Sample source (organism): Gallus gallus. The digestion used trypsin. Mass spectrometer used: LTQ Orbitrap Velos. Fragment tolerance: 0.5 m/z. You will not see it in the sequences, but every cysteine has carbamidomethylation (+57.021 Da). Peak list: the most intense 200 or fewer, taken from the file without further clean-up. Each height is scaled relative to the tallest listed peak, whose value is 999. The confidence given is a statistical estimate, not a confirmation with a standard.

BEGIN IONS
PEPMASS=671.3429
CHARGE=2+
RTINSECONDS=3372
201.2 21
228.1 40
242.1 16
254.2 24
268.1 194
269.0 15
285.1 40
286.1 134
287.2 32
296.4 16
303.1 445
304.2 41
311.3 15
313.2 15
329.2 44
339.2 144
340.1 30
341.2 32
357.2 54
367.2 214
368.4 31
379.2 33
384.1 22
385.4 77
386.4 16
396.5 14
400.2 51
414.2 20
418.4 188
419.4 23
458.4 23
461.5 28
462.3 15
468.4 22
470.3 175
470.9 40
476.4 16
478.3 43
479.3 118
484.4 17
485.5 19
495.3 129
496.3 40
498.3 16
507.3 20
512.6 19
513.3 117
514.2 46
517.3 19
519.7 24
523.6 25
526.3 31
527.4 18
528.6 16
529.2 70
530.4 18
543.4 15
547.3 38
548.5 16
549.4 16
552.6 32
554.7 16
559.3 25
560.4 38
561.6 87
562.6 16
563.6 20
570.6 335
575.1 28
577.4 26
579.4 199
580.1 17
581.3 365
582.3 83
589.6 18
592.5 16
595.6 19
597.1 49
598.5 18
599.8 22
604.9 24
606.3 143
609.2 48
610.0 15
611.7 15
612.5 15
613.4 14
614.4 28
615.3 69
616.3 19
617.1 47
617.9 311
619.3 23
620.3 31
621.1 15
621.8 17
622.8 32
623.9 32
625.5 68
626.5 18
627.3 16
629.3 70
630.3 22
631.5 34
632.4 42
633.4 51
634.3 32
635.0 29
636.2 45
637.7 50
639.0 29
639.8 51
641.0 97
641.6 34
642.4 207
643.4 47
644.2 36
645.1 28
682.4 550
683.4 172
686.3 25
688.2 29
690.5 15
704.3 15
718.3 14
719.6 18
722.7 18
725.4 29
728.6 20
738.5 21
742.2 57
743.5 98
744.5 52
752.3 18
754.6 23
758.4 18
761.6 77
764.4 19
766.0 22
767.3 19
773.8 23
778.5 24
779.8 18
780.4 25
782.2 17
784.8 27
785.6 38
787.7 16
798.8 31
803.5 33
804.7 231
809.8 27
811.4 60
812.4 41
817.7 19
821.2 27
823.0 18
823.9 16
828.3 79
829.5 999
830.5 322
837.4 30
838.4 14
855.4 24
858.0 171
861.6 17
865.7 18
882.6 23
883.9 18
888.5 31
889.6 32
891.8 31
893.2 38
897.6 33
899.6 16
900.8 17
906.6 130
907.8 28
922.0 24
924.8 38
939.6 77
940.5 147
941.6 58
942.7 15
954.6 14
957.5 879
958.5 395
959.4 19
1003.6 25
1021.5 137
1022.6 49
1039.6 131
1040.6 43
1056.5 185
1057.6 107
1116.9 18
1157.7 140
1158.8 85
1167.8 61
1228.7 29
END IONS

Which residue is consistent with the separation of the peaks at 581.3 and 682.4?
Here the gap is 101.1, a match for threonine (T) with its residue mass of 101.0.

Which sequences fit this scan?
  IATVQFTYDQR - 99%

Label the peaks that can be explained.
303.1 y(2), 418.4 y(3), 581.3 y(4), 682.4 y(5), 829.5 y(6), 957.5 y(7), 479.3 y(7)++, 1056.5 y(8), 1157.7 y(9), 579.4 y(9)++, 1228.7 y(10), 513.3 b(5), 1039.6 b(9), 400.2 y(3)-H2O, 811.4 y(6)-H2O, 940.5 y(7)-NH3, 470.3 y(7)-H2O++, 570.6 y(9)-H2O++, 268.1 b(3)-H2O, 367.2 b(4)-H2O, 495.3 b(5)-H2O, 642.4 b(6)-H2O, 743.5 b(7)-H2O, 906.6 b(8)-H2O, 1021.5 b(9)-H2O, 286.1 b(3) or y(2)-NH3, 368.4 b(4)-H2O isotope, 419.4 y(3) isotope, 514.2 b(5) isotope, 582.3 y(4) isotope, 683.4 y(5) isotope, 830.5 y(6) isotope, 941.6 y(7)-NH3 isotope, 958.5 y(7) isotope, 1040.6 b(9) isotope, 1057.6 y(8) isotope, 1158.8 y(9) isotope

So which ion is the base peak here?
The identity of the m/z 829.5 peak is y(6): the last 6 residues (FTYDQR), charge 1+.

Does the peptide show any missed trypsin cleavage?
No site was missed.

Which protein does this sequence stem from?
Cochlin (COCH, O42163), residues 403 to 413.

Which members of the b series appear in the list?
b5 and b9.